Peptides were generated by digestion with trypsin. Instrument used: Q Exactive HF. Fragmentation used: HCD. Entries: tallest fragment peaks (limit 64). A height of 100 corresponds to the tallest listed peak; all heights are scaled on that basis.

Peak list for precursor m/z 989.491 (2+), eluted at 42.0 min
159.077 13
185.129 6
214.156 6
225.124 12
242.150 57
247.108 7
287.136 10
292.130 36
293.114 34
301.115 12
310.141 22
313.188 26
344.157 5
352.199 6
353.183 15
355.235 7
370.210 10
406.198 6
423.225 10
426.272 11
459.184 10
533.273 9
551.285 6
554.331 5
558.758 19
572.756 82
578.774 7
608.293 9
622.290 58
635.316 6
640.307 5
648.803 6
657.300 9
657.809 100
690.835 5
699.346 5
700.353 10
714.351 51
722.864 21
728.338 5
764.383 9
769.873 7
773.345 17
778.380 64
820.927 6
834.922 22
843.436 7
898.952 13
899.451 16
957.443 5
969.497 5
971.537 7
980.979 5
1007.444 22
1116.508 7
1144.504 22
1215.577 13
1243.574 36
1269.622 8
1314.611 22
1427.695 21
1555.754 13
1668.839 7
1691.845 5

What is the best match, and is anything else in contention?
SAQGDKADSFHVALQLQY (very high)

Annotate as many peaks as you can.
657.809: b13^2, 572.756: b11^2, 778.380: b15^2, 622.290: b12^2, 242.150: int(LQ), 714.351: b14^2, 292.130: y2-H2O, 1243.574: b12, 293.114: y2-NH3, 313.188: int(ALQ), 834.922: b16^2, 1144.504: b11, 1007.444: b10, 1314.611: b13, 310.141: y2, 1427.695: b14, 773.345: b8, 899.451: b17^2+i, 159.077: b2, 1555.754: b15, 1215.577: a12, 898.952: b17^2, 301.115: int(QGD), 426.272: int(ALQL), 370.210: int(QLQ), 423.225: y3, 459.184: b5, 287.136: b3, 533.273: y4-H2O, 1668.839: b16, 1116.508: a11, 769.873: b15-NH3^2, 971.537: y8, 355.235: int(LQL), 648.803: b13-H2O^2, 185.129: int(AL), 551.285: y4, 406.198: y3-NH3, 214.156: int(LQ-CO), 1691.845: y15, 980.979: precursor-NH3^2, 640.307: b7-H2O, 344.157: b4

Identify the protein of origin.
Short chain amide porin (NITINOP_2921, A0A0S4KUZ2), residues 418 to 435.

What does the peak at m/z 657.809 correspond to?
m/z 657.809 corresponds to b13^2, i.e. the first 13 residues (SAQGDKADSFHVA), charge 2+.

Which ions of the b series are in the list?
b2, b3, b4, b5, b8, b10, b11, b12, b13, b14, b15, b16 and b17.